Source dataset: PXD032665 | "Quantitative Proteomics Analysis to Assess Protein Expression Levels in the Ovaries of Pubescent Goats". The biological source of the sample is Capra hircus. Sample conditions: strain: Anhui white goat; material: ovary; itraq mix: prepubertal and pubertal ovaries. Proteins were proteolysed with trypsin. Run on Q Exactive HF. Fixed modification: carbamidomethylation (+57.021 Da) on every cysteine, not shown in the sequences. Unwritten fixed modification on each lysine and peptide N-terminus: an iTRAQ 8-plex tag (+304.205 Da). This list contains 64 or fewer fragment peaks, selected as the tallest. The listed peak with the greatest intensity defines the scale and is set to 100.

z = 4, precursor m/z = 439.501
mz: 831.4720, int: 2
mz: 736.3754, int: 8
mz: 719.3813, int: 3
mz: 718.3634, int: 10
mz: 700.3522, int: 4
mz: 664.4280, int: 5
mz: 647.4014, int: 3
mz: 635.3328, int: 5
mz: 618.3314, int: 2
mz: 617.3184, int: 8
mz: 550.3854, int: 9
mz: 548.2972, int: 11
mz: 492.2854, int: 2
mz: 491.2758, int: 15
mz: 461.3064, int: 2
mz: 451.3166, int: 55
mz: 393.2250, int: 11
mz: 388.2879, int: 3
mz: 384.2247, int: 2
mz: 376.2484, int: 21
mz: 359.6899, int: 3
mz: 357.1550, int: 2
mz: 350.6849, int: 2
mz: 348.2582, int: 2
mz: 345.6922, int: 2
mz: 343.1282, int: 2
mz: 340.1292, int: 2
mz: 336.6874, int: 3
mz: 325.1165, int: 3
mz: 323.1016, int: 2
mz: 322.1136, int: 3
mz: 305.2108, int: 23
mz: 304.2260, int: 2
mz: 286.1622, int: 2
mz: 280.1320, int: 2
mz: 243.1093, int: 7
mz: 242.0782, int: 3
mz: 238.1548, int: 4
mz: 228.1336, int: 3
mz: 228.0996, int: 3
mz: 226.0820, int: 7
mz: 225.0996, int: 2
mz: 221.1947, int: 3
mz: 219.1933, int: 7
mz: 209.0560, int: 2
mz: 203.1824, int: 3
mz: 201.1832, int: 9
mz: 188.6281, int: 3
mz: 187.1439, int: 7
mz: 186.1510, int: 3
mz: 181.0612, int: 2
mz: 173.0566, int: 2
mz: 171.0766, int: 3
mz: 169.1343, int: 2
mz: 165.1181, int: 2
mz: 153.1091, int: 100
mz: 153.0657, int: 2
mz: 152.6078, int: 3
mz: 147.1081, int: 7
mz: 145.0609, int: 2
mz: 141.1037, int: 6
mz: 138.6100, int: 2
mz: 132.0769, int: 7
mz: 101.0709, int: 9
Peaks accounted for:
y1 +K	451.3166
y2 +V	550.3854
y3 +N	664.4280
y10++++	345.6922
b1 +A	376.2484
b2 +D	491.2758
b3 +G	548.2972
b4 +S	635.3328
b5 +T	736.3754
y3-NH3	647.4014
b4-H2O	617.3184
b5-H2O	718.3634
a1	348.2582
immonium Q	101.0709
tag ion	305.2108
Best hit: ADGSTINQNVK, 99%
PTMs: only the fixed ones
Calculated mass: 1753.9784 Da
Cleavages seen: 8 of 10
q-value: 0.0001
Measured neutral mass: 1753.975 Da
Residues whose order the peaks leave open: I6-Q8